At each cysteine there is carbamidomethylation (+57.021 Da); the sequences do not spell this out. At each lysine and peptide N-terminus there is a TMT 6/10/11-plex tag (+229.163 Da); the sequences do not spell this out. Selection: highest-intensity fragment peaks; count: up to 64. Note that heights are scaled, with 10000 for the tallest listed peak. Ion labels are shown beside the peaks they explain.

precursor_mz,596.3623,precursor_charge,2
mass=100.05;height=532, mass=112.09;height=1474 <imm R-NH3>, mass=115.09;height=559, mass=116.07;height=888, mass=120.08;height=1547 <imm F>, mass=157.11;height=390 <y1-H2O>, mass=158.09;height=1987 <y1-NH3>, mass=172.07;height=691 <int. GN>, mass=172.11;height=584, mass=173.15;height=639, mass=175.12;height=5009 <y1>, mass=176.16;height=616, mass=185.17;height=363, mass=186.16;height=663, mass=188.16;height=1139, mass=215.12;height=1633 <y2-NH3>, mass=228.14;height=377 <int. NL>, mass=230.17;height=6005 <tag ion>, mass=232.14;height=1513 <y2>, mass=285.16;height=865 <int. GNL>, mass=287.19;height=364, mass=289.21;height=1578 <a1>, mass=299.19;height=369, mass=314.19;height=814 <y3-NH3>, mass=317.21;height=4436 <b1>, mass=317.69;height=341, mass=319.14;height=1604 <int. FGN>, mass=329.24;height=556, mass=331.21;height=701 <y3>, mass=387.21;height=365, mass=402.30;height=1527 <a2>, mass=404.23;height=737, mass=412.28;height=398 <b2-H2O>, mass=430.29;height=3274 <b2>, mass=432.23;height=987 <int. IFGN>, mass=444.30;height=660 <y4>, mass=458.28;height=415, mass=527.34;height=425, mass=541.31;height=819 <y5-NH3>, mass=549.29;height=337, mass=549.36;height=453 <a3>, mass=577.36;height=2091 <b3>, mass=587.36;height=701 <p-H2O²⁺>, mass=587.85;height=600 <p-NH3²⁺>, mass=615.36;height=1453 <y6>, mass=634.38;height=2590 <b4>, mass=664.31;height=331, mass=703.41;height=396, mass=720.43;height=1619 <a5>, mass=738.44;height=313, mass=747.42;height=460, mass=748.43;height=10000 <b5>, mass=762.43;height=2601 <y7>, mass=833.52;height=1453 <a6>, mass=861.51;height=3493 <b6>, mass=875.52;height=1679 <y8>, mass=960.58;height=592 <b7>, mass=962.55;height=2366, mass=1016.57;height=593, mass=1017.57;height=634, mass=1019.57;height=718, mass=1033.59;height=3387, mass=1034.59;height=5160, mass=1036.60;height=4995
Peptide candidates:
* SIFGNLVGR | confident, 99%
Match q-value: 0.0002

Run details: The proteins underwent trypsin digestion. The mass spectrometer used was Q Exactive, with HCD as the fragmentation method.